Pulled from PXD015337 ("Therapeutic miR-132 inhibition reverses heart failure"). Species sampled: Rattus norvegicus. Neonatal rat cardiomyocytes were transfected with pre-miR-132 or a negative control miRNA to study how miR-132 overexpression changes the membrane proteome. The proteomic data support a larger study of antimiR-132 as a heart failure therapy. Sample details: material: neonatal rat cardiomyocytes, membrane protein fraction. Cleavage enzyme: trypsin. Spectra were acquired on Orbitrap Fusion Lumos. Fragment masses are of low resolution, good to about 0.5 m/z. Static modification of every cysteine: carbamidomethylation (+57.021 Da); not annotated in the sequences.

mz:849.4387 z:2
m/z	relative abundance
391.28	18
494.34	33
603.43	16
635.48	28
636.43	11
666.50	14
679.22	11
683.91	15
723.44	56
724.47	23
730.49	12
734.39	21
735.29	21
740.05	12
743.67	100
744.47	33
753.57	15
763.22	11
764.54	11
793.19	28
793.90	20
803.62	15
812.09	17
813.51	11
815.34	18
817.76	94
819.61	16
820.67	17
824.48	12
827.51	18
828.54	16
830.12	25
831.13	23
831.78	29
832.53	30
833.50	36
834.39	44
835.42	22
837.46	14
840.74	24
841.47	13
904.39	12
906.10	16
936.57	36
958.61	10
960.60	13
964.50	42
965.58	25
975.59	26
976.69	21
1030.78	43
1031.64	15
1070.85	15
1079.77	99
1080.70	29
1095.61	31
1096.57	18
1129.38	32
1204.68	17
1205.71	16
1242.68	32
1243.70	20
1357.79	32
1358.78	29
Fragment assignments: 494.34 y(4)+, 666.50 y(6)+ +GD, 723.44 y(7)+ +G, 964.50 y(9)+ +IQ, 1095.61 y(10)+ +M, 1242.68 y(11)+ +F, 1357.79 y(12)+ +D, 743.67 y(13)++ +K, 603.43 b(5)+, 734.39 b(6)+ +M, 975.59 b(8)+ +IQ, 1204.68 b(11)+ +GGD, 958.61 b(8)-NH3+, 840.74 precursor-H2O++, 724.47 y(7)+ isotope, 965.58 y(9)+ isotope, 976.69 b(8)+ isotope, 1096.57 y(10)+ isotope, 1205.71 b(11)+ isotope, 1243.70 y(11)+ isotope, 1358.78 y(12)+ isotope
Plausible peptides:
#1 VIKDFMIQGGDFTAR: 0.99
PTMs: none; Error: +1.3 ppm; Intensity explained: 37%; Bonds covered: 8 of 14; From protein: Peptidyl-prolyl cis-trans isomerase (Ppic, A0A8I5ZN96); Protein positions: 90-104; Organism: Rattus norvegicus; Observed mass: 1696.863 Da; Order taken from the database: V1-I2, I7-Q8, G10-D11, F12-R15